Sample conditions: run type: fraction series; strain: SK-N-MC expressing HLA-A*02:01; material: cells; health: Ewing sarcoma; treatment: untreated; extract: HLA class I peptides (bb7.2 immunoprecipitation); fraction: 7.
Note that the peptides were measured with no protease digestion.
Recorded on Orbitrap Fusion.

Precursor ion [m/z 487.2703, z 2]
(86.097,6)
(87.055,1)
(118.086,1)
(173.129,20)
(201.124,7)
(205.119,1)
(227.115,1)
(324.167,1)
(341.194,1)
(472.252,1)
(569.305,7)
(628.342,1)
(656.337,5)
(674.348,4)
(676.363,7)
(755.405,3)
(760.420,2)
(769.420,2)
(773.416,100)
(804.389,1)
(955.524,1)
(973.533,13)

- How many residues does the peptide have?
  Residue count: 9.

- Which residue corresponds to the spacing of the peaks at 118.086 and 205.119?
  A residue mass of 87.032, that of serine (S), matches the observed gap of 87.033.

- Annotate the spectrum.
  {"118.09": "y1 +V", "205.12": "y2 +S", "676.36": "y6", "773.42": "y7 +P", "201.12": "b2 +SL", "769.42": "b7", "755.41": "y7-H2O", "173.13": "a2", "973.53": "p", "341.19": "int. PSR", "472.25": "int. SRLD", "569.31": "int. PSRLD", "656.34": "int. PSRLDS", "86.10": "immonium L/I"}

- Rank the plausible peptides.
  SLPSRLDSV
Confidence: strong

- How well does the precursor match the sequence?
  m/z (calc) = 487.2693; error = +2.1 ppm.

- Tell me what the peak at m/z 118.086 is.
  m/z 118.086 corresponds to y1, i.e. the last residue (V), charge 1+.